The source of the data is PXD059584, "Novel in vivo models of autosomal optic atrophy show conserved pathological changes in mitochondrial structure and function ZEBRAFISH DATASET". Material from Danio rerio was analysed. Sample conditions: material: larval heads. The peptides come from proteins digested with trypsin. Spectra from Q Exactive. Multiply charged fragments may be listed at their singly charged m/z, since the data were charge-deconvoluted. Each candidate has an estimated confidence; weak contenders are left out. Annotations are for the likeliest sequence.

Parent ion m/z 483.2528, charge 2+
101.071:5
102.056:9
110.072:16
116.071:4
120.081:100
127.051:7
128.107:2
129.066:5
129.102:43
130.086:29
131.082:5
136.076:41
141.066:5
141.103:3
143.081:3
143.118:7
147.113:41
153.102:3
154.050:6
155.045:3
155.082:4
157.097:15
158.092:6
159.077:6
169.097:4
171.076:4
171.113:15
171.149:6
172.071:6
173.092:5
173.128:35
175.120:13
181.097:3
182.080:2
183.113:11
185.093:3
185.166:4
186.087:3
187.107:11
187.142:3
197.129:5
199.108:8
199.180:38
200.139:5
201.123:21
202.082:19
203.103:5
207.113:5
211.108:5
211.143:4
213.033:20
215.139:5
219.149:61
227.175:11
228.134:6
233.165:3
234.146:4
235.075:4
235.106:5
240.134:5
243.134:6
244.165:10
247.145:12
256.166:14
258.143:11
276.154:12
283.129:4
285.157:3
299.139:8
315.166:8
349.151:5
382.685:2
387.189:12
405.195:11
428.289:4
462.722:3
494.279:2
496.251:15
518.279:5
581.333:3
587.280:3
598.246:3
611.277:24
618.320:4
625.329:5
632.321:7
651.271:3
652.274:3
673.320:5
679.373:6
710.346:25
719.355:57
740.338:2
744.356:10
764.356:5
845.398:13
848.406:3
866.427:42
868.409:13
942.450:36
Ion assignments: y1 at 147.113, y2 at 276.154, y3 at 405.195, y4 at 518.279, y5 at 632.321, y6 at 719.355, y7 at 866.427, b2 at 247.145, y1-H2O at 129.102, y1-NH3 at 130.086, y2-H2O at 258.143, y3-H2O at 387.189, y7-H2O at 848.406, b6-NH3 at 673.320, a2 at 219.149, int(SNI) at 315.166, int(FSN) at 349.151, E immonium at 102.056, F immonium at 120.081
Likeliest peptide: VFSNIEEK
Assignment confidence: very high
Also possible: none close
Modified residues: none
Chemical formula: C43H68N10O15
Monoisotopic mass: 964.4866 Da
Share of listed intensity explained: 41%
Cleavages seen: 7 of 7
Source protein: Glutathione S-transferase, alpha tandem duplicate 1 isoform X1 (gsta.1, A0AC58H0S2)
Species: Danio rerio
Neutral mass: 964.491 Da
Residues the ladder does not order: none